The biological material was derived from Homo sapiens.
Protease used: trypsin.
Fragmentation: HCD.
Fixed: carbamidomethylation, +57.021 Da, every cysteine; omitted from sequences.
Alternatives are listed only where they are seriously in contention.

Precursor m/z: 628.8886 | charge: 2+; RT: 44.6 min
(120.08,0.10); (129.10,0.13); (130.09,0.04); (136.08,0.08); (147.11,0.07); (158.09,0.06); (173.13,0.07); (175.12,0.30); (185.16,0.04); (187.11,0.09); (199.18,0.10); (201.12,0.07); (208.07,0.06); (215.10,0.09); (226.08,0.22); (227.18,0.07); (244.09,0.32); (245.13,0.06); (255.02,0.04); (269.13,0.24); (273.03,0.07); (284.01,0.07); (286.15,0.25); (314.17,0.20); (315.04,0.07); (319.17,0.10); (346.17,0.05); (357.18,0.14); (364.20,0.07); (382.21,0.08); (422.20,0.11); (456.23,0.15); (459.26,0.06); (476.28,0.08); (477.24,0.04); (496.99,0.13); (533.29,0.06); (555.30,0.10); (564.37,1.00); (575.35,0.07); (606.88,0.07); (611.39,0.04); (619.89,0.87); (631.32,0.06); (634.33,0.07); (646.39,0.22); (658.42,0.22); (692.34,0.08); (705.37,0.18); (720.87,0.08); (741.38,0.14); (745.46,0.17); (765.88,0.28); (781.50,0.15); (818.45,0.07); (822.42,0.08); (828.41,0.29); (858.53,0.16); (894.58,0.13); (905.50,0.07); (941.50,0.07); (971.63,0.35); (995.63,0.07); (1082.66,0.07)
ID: ERLLVAVLTSR
Conf.: 0.99
Other contenders: none close
Modified residues: none
Calculated mass: 1255.7612 Da
Explained intensity: 51%
Protein: Chondroitin sulfate glucuronyltransferase (CHPF2, Q9P2E5)
Organism: Homo sapiens
Identified fragments:
m/z 175.12: y1
m/z 476.28: y4
m/z 575.35: y5
m/z 646.39: y6
m/z 745.46: y7
m/z 858.53: y8
m/z 971.63: y9
m/z 564.37: y10 2+
m/z 286.15: b2
m/z 611.39: b5
m/z 781.50: b7
m/z 894.58: b8
m/z 995.63: b9
m/z 1082.66: b10
m/z 158.09: y1-NH3
m/z 245.13: y2-NH3
m/z 346.17: y3-NH3
m/z 459.26: y4-NH3
m/z 269.13: b2-NH3
m/z 382.21: b3-NH3
m/z 619.89: precursor-H2O 2+
m/z 199.18: int LL-CO
m/z 227.18: int LL